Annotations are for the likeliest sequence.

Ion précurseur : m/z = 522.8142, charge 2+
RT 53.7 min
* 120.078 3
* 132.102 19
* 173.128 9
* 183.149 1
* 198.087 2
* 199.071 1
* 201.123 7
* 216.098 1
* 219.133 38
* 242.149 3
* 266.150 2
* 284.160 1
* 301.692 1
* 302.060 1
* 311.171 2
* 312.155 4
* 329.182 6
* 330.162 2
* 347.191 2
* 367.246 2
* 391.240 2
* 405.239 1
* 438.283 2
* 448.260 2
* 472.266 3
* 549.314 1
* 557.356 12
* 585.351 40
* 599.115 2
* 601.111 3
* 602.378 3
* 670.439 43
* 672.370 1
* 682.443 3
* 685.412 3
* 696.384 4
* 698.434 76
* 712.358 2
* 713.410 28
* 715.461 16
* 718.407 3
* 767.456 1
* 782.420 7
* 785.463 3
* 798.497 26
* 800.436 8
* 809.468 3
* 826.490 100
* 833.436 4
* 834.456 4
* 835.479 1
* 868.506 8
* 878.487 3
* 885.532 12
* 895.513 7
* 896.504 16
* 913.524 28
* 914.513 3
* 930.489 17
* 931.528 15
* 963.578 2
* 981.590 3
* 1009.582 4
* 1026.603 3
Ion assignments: 132.102 y1 +L, 219.133 y2 +S, 347.191 y3 +Q, 931.528 y8, 367.246 b3 +LPR, 438.283 b4 +A, 585.351 b5 +F, 698.434 b6 +L, 826.490 b7 +Q, 913.524 b8 +S, 201.123 y2-H2O, 329.182 y3-H2O, 330.162 y3-NH3, 914.513 y8-NH3, 809.468 b7-NH3, 405.239 b7-NH3²⁺, 895.513 b8-H2O, 896.504 b8-NH3, 448.260 b8-H2O²⁺, 183.149 a2, 557.356 a5, 670.439 a6, 798.497 a7, 885.532 a8, 198.087 int(QS-H2O), 216.098 int(QS), 242.149 int(LQ), 472.266 int(PRAF), 713.410 int(PRAFLQ)
Putative peptide: LPRAFLQSL 99%
Elemental formula: C49H81N13O12 | Calculated monoisotopic mass: 1043.6128 Da | Precursor error: +1.0 ppm | Matched intensity: 79% | Bonds covered: 7 of 8 | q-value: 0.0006 | Source protein: Suppressor APC domain-containing protein 2 (SAPCD2, Q86UD0) | Protein's organism: Homo sapiens | Stretches of unproven order: P2-R3

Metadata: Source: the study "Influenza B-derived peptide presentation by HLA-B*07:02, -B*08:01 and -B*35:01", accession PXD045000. Organism: Homo sapiens. Conditions of this sample: strain: C1R.B*07:02; material: B-lymphoblastoid cells; genotype: transfected with HLA-B*07:02; treatment: uninfected; extract: HLA class I peptides immunopurified with W6/32 antibody; fraction: pool 8. Digestion protocol: none (no protease). Spectrometer: Q Exactive.